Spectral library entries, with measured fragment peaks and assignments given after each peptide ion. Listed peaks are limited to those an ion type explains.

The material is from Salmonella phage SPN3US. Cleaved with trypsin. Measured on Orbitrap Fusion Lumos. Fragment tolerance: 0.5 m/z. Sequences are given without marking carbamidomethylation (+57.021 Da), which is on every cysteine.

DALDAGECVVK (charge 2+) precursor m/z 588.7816
(129.10 | 51) y1-18
(130.16 | 56) y1-17
(147.11 | 129) y1
(159.09 | 492) a2
(169.18 | 25) b2-18
(187.12 | 631) b2
(229.22 | 183) y2-17
(246.23 | 109) y2
(272.18 | 40) a3
(282.17 | 38) b3-18
(300.17 | 205) b3
(345.27 | 71) y3
(397.25 | 38) b4-18
(415.17 | 119) b4
(486.33 | 44) b5
(505.29 | 159) y4
(616.23 | 50) y5-18
(634.33 | 63) y5
(691.36 | 455) y6
(692.40 | 32) y6 M+1
(762.37 | 630) y7
(763.34 | 48) y7 M+1
(859.33 | 52) y8-18
(877.42 | 999) y8
(878.39 | 101) y8 M+1
(990.51 | 197) y9
Probability correct: 99%

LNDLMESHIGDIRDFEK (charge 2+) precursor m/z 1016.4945
(110.14 | 285) immonium H
(120.13 | 113) immonium F
(147.12 | 182) y1
(228.26 | 187) b2
(326.20 | 104) b3-17
(343.20 | 999) b3
(423.29 | 183) y3
(428.30 | 466) a4
(439.31 | 106) b4-17
(456.30 | 209) b4
(569.33 | 141) b5-18
(694.32 | 91) y5
(807.50 | 759) y6
(845.73 | 256) y14^2
(922.42 | 138) y7 or b8-18
(940.42 | 177) b8
(979.48 | 440) y8
(980.60 | 344) y8 M+1
(1053.53 | 93) b9
(1092.64 | 160) y9
(1093.63 | 192) b10-17
(1225.53 | 109) b11
(1226.61 | 99) b11 M+1
Probability correct: 99%

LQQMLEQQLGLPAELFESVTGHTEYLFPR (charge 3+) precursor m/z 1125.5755
(242.14 | 699) b2
(272.22 | 445) y2
(353.13 | 200) b3-17
(370.23 | 999) b3
(371.24 | 300) b3 M+1
(419.20 | 471) y3
(501.29 | 655) b4
(502.27 | 193) b4 M+1
(614.24 | 359) b5
(743.30 | 226) b6
(824.43 | 245) y6
(898.35 | 175) y15^2
(925.42 | 332) y7
(1047.09 | 659) y18^2
(1062.52 | 174) y8
(1131.90 | 261) y20^2
(1188.85 | 198) y21^2
(1220.53 | 281) y10
Probability correct: 99%

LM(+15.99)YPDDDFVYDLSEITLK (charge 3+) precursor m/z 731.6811
(120.16 | 996) immonium F
(136.13 | 999) immonium Y
(147.15 | 190) y1
(260.29 | 156) y2
(261.18 | 256) b2
(361.28 | 327) y3
(424.25 | 245) b3
(474.38 | 245) y4
(603.36 | 190) y5
(690.42 | 564) y6
(691.40 | 233) y6 M+1
(803.53 | 375) y7
(804.49 | 247) y7 M+1
(866.33 | 390) b7
(867.32 | 210) b7 M+1
(918.51 | 480) y8
(919.48 | 260) y8 M+1
(1013.42 | 311) b8
(1014.42 | 194) b8 M+1
(1081.61 | 588) y9
(1082.59 | 354) y9 M+1
(1112.49 | 117) b9
Probability correct: 99%